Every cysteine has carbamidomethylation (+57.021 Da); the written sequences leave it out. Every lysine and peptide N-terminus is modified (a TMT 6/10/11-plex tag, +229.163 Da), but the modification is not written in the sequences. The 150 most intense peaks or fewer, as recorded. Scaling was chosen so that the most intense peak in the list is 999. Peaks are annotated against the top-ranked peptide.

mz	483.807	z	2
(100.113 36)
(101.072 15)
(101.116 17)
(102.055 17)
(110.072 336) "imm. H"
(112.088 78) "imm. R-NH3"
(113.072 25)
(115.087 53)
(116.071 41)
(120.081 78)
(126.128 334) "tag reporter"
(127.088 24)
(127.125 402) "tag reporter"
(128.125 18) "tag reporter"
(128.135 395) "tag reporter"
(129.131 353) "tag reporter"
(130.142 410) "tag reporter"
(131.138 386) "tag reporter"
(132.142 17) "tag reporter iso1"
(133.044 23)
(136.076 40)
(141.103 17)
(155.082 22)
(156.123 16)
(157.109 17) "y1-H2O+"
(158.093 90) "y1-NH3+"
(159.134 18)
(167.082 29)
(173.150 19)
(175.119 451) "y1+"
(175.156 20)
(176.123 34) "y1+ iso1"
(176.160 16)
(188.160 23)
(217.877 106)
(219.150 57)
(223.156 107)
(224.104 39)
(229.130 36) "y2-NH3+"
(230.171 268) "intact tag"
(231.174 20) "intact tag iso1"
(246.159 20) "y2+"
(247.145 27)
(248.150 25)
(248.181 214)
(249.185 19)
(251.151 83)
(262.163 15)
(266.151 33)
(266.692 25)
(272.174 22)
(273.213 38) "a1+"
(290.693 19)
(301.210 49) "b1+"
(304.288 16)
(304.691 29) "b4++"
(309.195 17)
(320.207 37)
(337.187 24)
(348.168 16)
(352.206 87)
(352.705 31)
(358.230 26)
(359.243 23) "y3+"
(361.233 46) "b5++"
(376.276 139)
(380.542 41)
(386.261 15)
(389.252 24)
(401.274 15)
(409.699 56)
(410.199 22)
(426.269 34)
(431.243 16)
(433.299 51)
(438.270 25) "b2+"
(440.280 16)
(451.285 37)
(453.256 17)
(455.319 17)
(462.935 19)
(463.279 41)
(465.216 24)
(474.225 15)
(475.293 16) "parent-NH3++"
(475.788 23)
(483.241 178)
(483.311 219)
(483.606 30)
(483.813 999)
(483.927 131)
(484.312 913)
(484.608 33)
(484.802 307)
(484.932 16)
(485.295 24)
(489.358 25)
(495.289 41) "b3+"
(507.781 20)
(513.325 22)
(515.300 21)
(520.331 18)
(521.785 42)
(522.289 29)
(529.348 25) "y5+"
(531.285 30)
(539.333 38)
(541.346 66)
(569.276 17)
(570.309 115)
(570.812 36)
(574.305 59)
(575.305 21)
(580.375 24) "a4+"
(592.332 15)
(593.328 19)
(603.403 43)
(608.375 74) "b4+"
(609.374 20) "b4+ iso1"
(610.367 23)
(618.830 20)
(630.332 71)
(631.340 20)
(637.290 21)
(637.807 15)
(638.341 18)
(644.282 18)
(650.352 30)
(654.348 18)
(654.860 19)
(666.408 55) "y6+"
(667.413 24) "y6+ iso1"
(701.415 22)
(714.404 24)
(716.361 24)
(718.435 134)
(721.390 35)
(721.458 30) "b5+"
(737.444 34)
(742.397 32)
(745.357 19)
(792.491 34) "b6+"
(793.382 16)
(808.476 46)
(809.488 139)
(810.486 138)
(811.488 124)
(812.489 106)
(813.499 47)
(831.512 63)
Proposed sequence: AHGILAR
Match probability: 0.99
Elemental formula: C40[13C]4H76N13[15N]O10; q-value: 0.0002; Neutral mass: 965.599 Da; Residues whose order the peaks leave open: none

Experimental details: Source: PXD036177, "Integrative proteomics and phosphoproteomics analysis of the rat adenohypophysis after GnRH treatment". This sample is of Rattus norvegicus origin. Adenohypophysis lysed in 8 M urea, reduced, alkylated, trypsin digested, TMT labelled, high-pH reverse-phase fractionated, IMAC phosphopeptide enrichment; EASY-nLC 1200 nanoLC coupled to Q Exactive HF-X, DDA, MaxQuant. Sample conditions: material: adenohypophysis; multiplexed conditions: negative control and GnRH (gonadorelin) treated. Protein cleavage by trypsin. The experiment used HCD for fragmentation.